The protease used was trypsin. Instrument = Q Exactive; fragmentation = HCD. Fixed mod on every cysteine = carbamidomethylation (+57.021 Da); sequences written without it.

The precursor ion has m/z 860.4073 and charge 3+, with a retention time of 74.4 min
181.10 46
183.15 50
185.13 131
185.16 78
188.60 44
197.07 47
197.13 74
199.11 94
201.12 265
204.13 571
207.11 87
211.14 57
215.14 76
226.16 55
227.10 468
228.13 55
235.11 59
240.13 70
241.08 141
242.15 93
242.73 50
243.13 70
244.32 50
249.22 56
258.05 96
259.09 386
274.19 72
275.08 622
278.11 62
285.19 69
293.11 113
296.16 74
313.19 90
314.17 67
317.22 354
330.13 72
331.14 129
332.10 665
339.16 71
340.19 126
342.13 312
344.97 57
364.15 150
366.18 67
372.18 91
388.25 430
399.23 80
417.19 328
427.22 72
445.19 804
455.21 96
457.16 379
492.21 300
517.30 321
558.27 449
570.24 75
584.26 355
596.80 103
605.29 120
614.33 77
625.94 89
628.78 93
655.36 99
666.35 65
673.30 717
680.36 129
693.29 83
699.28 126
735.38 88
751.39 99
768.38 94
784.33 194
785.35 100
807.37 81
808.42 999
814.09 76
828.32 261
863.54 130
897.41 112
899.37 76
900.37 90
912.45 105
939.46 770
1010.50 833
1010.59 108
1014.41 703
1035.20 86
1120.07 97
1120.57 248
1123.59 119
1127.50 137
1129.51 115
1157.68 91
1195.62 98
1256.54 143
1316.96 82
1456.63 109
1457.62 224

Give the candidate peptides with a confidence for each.
NCGIIDPEDIEEAIAMGAYEALGK, high, 99%

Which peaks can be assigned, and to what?
204.13,y2
317.22,y3
388.25,y4
517.30,y5
680.36,y6
751.39,y7
808.42,y8
939.46,y9
1010.50,y10
1123.59,y11
275.08,b2
332.10,b3
445.19,b4
558.27,b5
673.30,b6
1014.41,b9
1127.50,b10
1256.54,b11
1456.63,b13
258.05,b2-NH3
417.19,a4
185.13,int(AI)
199.11,int(PE-CO)
207.11,int(AY-CO)
215.14,int(IE-CO)
227.10,int(PE)
235.11,int(AY)
241.08,int(EE-H2O)
242.15,int(ALG)
243.13,int(IE)
259.09,int(EE)
293.11,int(YE)
296.16,int(EAI-H2O)
314.17,int(EAI)
330.13,int(EEA)
331.14,int(CGI)
342.13,int(DPE)
364.15,int(AYE)
372.18,int(IEE)
455.21,int(IDPE)
457.16,int(DPED)
584.26,int(PEDIE)

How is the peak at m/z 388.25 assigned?
The ion y4 accounts for m/z 388.25: the last 4 residues (ALGK), charge 1+.